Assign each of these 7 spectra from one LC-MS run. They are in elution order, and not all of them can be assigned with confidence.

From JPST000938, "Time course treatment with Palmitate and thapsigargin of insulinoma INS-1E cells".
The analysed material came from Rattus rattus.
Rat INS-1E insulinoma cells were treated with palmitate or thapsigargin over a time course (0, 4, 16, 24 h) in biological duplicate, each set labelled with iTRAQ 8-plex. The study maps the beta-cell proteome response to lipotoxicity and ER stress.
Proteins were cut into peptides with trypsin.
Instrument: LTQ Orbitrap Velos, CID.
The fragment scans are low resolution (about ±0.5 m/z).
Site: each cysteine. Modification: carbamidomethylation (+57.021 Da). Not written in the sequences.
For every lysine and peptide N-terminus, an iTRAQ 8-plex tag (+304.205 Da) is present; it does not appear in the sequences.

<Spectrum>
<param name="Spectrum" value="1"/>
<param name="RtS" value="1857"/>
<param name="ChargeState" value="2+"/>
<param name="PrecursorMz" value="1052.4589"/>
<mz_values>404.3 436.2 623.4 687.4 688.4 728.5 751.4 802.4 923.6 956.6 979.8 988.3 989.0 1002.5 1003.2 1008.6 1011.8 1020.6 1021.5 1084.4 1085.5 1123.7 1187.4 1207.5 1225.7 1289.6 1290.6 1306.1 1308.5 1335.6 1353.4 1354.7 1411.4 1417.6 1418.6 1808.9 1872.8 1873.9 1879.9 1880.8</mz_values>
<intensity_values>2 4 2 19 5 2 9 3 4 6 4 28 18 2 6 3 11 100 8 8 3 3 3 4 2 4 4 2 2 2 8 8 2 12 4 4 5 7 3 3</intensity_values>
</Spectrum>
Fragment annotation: y(7) = 687.4 | y(8) +D = 802.4 | y(10) +AM[Oxidation] = 1020.6 | b(7) = 1084.4 | b(10) +AM[Oxidation]D = 1417.6 | b(15) = 1872.8 | y(10)-H2O = 1002.5 | y(7) isotope = 688.4 | y(10) isotope = 1021.5 | b(7) isotope = 1085.5 | b(10) isotope = 1418.6 | b(15) isotope = 1873.9
Hits:
#1 DAEDAM[Dioxidation]DAM[Oxidation]DGAVLDGR (doubtful)

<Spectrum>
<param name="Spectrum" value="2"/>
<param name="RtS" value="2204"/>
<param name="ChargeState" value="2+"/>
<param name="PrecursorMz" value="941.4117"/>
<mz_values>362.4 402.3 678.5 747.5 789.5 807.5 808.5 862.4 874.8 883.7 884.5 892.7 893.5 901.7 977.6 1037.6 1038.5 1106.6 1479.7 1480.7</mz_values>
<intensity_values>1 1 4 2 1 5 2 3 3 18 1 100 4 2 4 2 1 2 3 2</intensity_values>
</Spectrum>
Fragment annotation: y(3) +NLR = 402.3 | y(6) +EFE = 807.5 | y(8) +DD = 1037.6 | b(1) +G = 362.4 | b(11) = 1480.7 | y(6)-H2O = 789.5 | b(6)-H3PO4 = 747.5 | b(7)-H3PO4 = 862.4 | b(8)-H3PO4 = 977.6 | precursor-H3PO4++ = 892.7 | y(6) isotope = 808.5 | y(8) isotope = 1038.5
Hits:
#1 GSGTAS[Phospho]DDEFENLR (tentative)
#2 GS[Phospho]GTASDDEFENLR (tentative)
Too few site-determining ions to place the modification firmly.

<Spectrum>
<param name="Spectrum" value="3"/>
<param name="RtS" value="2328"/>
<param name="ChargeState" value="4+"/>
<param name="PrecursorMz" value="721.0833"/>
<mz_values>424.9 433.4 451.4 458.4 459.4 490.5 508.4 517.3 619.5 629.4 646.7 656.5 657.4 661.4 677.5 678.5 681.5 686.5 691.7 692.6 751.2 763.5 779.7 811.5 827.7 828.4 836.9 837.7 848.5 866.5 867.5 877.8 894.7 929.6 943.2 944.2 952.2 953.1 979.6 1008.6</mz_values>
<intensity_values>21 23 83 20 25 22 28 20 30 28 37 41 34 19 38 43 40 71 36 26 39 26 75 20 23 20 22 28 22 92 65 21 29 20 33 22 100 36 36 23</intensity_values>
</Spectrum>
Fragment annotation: y(1) +K = 451.4 | y(3) +TE = 681.5 | y(5) +TM[Oxidation] = 929.6 | y(10)++ = 686.5 | y(11)++ +E = 751.2 | y(12)++ +G = 779.7 | y(13)++ +D = 836.9 | y(14)++ +D = 894.7 | y(15)++ +D = 952.2 | y(16)++ +L = 1008.6 | b(2) +PD = 517.3 | b(5) +DSF = 866.5 | b(6) +L = 979.6 | b(10)++ = 691.7 | y(1)-H2O = 433.4 | y(4)-NH3 = 811.5 | b(5)-H2O = 848.5 | b(5) isotope = 867.5
Hits:
#1 PDDSFLDDDGEDGNGVTM[Oxidation]TEK (confident)
Specificity: one end was not made by the enzyme

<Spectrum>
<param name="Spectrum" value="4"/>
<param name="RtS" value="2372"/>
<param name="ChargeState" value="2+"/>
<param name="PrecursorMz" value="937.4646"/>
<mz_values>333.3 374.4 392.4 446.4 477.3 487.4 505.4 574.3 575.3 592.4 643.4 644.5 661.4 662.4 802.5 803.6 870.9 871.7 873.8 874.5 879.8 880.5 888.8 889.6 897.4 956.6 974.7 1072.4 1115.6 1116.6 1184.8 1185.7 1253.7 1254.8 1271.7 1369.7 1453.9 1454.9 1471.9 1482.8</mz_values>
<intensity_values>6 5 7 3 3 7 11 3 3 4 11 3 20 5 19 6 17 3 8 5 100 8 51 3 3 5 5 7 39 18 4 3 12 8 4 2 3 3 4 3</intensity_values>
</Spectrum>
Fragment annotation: y(3) +SAR = 333.3 | y(4) +L = 446.4 | y(5) +E = 575.3 | y(7) +NL = 802.5 | y(10) +PTD = 1115.6 | y(12) +SS[Phospho] = 1369.7 | y(13) +L = 1482.8 | b(1) +S = 392.4 | b(2) +L = 505.4 | b(3) +S = 592.4 | b(7) = 1072.4 | y(11)-H3PO4 = 1184.8 | y(12)-H3PO4 = 1271.7 | b(2)-H2O = 487.4 | b(3)-H2O = 574.3 | b(4)-H3PO4 = 661.4 | b(7)-H3PO4 = 974.7 | a(2) = 477.3 | precursor-H3PO4++ = 888.8 | b(4)-H3PO4 isotope = 662.4 | y(7) isotope = 803.6 | y(10) isotope = 1116.6 | y(11)-H3PO4 isotope = 1185.7
Hits:
#1 SLSS[Phospho]PTDNLELSAR (fairly confident)

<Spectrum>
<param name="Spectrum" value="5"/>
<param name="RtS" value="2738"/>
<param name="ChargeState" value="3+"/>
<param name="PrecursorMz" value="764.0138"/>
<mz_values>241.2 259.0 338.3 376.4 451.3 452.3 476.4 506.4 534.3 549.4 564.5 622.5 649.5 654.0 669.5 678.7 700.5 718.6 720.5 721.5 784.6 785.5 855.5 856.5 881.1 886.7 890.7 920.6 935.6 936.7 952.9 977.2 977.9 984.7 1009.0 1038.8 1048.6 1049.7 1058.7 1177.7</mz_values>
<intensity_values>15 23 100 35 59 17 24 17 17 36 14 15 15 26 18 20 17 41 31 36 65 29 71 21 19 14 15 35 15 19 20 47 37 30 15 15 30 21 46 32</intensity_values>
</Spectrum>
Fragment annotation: y(2) +YR = 338.3 | y(3) +I = 451.3 | y(4) +W[Dioxidation] = 669.5 | y(5) +D = 784.6 | y(6) +A = 855.5 | y(7) +E = 984.7 | y(10)++ +LEE = 678.7 | b(1) +A = 376.4 | b(6) = 935.6 | b(7) +L = 1048.6 | b(8) +E = 1177.7 | b(9)++ +E = 654.0 | b(10)++ +E = 718.6 | b(13)++ +ADW[Dioxidation] = 920.6 | b(14)++ +I = 977.2 | b(15)++ +Y = 1058.7 | y(3) isotope = 452.3 | y(5) isotope = 785.5 | y(6) isotope = 856.5 | b(7) isotope = 1049.7
Hits:
#1 AAEDDELEEEADW[Dioxidation]IYR (fairly confident)

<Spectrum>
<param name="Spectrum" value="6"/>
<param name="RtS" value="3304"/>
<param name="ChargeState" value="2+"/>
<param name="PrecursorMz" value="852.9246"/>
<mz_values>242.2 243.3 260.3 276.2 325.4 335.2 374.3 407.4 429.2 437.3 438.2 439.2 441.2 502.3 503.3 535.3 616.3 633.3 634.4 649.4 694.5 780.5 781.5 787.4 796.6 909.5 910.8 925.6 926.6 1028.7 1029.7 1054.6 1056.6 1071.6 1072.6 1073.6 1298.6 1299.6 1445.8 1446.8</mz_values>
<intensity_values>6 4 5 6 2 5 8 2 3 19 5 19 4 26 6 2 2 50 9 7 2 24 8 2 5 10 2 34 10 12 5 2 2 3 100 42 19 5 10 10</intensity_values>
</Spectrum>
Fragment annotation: no assignments
Hits: no peptide assigned

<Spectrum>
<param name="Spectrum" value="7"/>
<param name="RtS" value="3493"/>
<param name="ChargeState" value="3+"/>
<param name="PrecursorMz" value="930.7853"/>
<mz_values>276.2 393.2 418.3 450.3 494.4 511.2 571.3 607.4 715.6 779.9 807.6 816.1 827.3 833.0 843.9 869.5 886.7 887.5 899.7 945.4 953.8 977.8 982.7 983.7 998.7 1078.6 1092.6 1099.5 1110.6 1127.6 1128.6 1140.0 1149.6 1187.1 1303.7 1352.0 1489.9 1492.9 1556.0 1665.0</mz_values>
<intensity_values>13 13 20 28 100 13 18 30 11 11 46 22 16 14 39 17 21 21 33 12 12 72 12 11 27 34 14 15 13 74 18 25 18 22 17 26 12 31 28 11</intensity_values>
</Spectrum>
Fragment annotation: y(2) +W[Dioxidation]R = 393.2 | y(3) +T = 494.4 | y(4) +I = 607.4 | y(6) +DF = 869.5 | y(7) +E = 998.7 | y(8) +E = 1127.6 | y(20)++ = 1187.1 | b(1) +I = 418.3 | b(4) +FEL = 807.6 | b(6) +GL = 977.8 | b(17)++ = 1092.6 | y(8)-NH3 = 1110.6 | y(8) isotope = 1128.6
Hits:
#1 IFELGLGDDDGNLEEDFITW[Dioxidation]R (fairly confident)